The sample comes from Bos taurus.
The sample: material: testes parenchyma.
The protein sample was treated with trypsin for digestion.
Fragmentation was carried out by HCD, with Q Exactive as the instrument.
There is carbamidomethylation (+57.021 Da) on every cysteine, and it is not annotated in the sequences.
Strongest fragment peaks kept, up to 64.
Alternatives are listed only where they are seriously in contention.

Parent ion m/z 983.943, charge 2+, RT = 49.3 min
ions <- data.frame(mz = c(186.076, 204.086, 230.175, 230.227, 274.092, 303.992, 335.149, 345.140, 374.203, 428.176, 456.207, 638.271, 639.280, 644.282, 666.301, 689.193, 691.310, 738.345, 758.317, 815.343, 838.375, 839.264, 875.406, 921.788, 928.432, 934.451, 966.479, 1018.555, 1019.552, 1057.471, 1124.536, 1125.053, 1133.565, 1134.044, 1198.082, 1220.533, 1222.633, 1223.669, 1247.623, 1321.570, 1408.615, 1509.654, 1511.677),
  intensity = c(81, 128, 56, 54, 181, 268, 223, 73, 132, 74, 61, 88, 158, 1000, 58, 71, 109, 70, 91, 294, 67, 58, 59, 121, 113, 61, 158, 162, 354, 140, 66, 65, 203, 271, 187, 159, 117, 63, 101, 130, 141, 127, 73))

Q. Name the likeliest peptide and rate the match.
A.
* IDSAATSTYELGNPPDCR (0.99)

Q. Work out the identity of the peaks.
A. y2 = 335.15 | int(DSAA) = 345.14 | y5 = 644.28 | y6 = 758.32 | y7 = 815.34 | y8 = 928.43 | y9 = 1057.47 | y10 = 1220.53 | y11 = 1321.57 | y12 = 1408.62 | y13 = 1509.65